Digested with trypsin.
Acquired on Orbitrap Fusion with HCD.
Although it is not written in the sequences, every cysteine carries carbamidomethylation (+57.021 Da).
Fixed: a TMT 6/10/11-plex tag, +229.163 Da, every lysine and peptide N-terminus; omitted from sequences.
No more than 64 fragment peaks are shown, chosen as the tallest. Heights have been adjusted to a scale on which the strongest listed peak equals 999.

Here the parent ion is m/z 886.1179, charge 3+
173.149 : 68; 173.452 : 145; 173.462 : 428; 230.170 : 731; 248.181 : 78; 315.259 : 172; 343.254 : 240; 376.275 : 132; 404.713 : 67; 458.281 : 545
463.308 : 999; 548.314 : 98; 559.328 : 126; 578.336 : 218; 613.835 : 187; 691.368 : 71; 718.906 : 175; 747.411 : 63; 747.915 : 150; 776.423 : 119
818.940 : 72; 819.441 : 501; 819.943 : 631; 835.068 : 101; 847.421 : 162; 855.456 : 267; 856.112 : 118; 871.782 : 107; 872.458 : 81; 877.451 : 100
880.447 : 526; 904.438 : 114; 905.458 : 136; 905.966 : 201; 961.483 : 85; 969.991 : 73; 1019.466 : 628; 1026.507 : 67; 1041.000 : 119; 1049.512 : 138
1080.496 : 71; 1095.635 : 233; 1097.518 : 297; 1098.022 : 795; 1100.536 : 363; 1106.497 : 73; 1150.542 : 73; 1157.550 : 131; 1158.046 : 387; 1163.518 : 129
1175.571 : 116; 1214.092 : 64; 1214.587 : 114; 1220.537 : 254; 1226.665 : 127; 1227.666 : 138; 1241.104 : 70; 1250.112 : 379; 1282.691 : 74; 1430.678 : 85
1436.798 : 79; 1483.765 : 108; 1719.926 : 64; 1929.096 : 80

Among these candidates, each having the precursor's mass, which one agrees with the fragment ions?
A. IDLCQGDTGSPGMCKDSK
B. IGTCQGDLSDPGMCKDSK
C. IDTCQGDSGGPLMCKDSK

Selected: C, IDTCQGDSGGPLMCKDSK. Matched fragment ions of the b and y series: 12 for A, 12 for B and 24 for C.

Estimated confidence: almost certain
What each peak is:
ion	m/z
cleaved tag	230.170
a1	315.259
b1	343.254
y1	376.275
b2	458.281
y2	463.308
y5(2+)	548.314
b3	559.328
y3	578.336
y6(2+)	613.835
y8(2+)	718.906
y9(2+)	747.411
y11(2+)	819.441
y11(2+) M+1	819.943
b5	847.421
precursor-NH3(3+)	880.447
b6	904.438
y13(2+)	905.458
y13(2+) M+1	905.966
b7	1019.466
y15-NH3(2+)	1041.000
y15(2+)	1049.512
b16(2+)	1097.518
b8	1106.497
y17(2+)	1157.550
b9	1163.518
b10	1220.537
y6	1226.665
y6 M+1	1227.666
b12	1430.678
y8	1436.798